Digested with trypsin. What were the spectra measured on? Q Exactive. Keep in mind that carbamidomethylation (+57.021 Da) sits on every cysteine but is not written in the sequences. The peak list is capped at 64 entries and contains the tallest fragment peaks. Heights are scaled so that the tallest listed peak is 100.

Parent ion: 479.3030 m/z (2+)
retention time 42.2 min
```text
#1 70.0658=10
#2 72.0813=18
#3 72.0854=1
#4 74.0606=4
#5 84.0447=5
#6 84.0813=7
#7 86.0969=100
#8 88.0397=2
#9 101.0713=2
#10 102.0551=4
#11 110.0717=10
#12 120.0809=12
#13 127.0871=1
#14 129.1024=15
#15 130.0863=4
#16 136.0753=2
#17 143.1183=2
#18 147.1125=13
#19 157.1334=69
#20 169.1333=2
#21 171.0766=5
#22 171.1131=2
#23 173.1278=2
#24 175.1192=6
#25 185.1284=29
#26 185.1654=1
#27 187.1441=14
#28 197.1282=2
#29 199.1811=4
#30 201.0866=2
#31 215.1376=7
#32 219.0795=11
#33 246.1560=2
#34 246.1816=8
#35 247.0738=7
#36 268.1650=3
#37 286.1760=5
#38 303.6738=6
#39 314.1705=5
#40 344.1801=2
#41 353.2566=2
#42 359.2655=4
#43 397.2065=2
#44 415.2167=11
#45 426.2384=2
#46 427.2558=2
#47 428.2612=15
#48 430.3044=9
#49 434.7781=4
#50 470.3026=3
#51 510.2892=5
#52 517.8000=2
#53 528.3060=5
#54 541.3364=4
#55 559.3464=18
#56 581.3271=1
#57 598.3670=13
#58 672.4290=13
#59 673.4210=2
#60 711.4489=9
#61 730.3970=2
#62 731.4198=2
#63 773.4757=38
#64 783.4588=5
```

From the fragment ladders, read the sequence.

The neutral mass of the precursor (m/z 479.3030, 2+) is 956.591 Da.

Beginning at water plus a proton (19.018), read the y ions from the C-terminus:
y1 147.1125: +128.0947 = K
y2 246.1816: +99.0691 = V
y3 359.2655: +113.0839 = L/I
y4 430.3044: +71.0389 = A
y5 559.3464: +129.0420 = E
y6 672.4290: +113.0826 = L/I
y7 773.4757: +101.0467 = T
From the last y ion to the whole peptide (MH+): 184.12 = a gap (could be A + L/I, in either order)

From the N-terminus, the b series, with one proton (1.007) as its origin:
b2 185.1284: +184.1211 = a gap (could be A + L/I, in either order)
b3 286.1760: +101.0476 = T
b5 528.3060: +242.1300 = a gap (could be E + L/I, or K + N, in either order)

Partial sequence: [gap 184.1211]TLEALVK. Leu and Ile weigh the same, so both are written L.

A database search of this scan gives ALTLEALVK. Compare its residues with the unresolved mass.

The gap of 184.1211 is AL, calculated 184.121.
Peptide mass: 956.591 Da (calculated).

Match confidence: 0.99
Annotated peaks:
ion	m/z
immonium L/I	86.0969
a2	157.1334
y7	773.4757
b2	185.1284
y5	559.3464
immonium V	72.0813
y1-H2O	129.1024
internal-LT-CO	187.1441
y1	147.1125
y6	672.4290
internal-TLEA	415.2167
y4	430.3044
y2	246.1816
internal-LT	215.1376
immonium K-NH3	84.0813
b5-H2O	510.2892
b3	286.1760
internal-LEA	314.1705
b5	528.3060
immonium E-H2O	84.0447
immonium T	74.0606
y1-NH3	130.0863
y3	359.2655
y8-H2O++	434.7781
y5-H2O	541.3364
immonium E	102.0551
precursor-H2O++	470.3026
b3-H2O	268.1650
internal-LT-H2O	197.1282
internal-TLE	344.1801
internal-EA	201.0866
internal-LEAL	427.2558
b6-H2O	581.3271